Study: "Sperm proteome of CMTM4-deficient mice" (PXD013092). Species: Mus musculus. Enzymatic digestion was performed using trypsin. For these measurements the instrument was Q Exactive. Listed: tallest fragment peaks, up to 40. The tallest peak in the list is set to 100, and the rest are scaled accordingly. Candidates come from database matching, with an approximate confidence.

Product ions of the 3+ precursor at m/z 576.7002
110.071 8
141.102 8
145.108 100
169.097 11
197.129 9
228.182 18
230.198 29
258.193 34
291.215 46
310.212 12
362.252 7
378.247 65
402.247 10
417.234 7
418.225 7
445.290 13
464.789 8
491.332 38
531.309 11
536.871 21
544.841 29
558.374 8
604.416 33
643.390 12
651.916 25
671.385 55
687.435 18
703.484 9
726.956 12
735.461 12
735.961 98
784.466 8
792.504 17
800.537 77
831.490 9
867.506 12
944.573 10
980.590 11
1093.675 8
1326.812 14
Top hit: [+144.1021]-LPATEK[+144.1021]PVLLSK[+144.1021] - 0.90
Mods: an iTRAQ 4-plex tag on the N-terminus, an iTRAQ 4-plex tag on K6 and an iTRAQ 4-plex tag on K12
Chemical formula: C72[13C]9H142N17[15N]3O20
Matched intensity: 76%
Cleavages seen: 10 of 11
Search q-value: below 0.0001
Order not shown by the fragments: T4-E5
Peak identities: 145.108 [intact tag], 735.961 [y11^2], 800.537 [y6], 378.247 [y2], 671.385 [internal PATEK[+144.1021]], 291.215 [y1], 491.332 [y3], 258.193 [b1], 604.416 [y4], 230.198 [a1], 651.916 [y9^2], 536.871 [y7^2], 687.435 [y10^2], 726.956 [y11-H2O^2], 310.212 [internal PVL], 169.097 [internal PA], 402.247 [internal EK[+144.1021]], 703.484 [y5], 197.129 [internal PV], 464.789 [b6^2], 141.102 [internal PA-CO]